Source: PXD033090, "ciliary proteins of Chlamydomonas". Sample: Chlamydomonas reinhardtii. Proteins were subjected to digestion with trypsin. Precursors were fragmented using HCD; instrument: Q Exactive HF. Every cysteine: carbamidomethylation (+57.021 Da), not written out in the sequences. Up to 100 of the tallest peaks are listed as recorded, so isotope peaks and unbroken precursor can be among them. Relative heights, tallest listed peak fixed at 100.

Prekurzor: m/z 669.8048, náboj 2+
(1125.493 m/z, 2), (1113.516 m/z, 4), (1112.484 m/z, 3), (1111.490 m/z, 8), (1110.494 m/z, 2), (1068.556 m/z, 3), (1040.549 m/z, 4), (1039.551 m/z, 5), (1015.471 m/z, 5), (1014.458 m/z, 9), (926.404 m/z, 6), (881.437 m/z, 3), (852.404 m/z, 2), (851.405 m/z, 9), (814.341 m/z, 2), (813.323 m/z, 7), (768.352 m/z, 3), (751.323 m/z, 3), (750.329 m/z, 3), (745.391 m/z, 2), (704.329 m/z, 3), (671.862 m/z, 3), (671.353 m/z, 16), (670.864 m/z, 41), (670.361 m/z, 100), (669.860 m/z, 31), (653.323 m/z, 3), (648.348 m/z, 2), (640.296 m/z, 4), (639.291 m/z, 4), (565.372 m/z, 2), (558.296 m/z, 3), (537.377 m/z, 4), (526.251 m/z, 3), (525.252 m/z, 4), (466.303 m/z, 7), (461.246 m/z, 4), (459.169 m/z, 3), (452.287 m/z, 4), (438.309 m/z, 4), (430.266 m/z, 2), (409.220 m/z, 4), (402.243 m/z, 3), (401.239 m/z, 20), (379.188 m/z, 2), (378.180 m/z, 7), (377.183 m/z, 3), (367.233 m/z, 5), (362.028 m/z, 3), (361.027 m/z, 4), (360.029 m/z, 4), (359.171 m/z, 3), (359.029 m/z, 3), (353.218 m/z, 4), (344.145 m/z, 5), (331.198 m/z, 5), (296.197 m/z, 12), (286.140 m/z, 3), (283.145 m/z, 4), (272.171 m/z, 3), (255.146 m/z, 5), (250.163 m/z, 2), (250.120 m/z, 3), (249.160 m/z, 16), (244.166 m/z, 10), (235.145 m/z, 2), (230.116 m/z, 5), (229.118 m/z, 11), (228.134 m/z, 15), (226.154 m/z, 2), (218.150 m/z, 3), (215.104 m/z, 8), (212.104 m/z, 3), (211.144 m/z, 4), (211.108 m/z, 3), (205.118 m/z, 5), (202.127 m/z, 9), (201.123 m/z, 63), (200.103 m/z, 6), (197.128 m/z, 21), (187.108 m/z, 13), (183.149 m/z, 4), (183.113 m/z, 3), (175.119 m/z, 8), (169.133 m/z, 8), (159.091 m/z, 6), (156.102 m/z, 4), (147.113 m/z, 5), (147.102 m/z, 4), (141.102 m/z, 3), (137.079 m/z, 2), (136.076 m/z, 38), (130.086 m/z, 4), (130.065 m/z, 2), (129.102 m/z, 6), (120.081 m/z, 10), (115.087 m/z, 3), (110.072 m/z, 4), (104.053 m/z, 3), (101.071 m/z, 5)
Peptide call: DIDDLQNFCAK (almost certain, 99%)
Modifications: only the fixed ones | Elemental formula: C56H87N15O21S | Intensity explained: 19% | Cleavages seen: 8 of 10 | Protein: Pyruvate kinase (CHLRE_05g234700v5, A0A2K3DST4) | Location: 912-922 | Protein's organism: Chlamydomonas reinhardtii | Residues the ladder does not order: D1-I2, L5-Q6
Annotated peaks: imm Q 101.071, imm F 120.081, y1-18 129.102, y1-17 130.086, y1 147.113, a2 201.123, a2+i 202.127, b2-18 211.108, y2 218.150, b2 229.118, b3 344.145, y3 378.180, b4 459.169, y4 525.252, y5 639.291, y6-17 750.329, y9 1110.494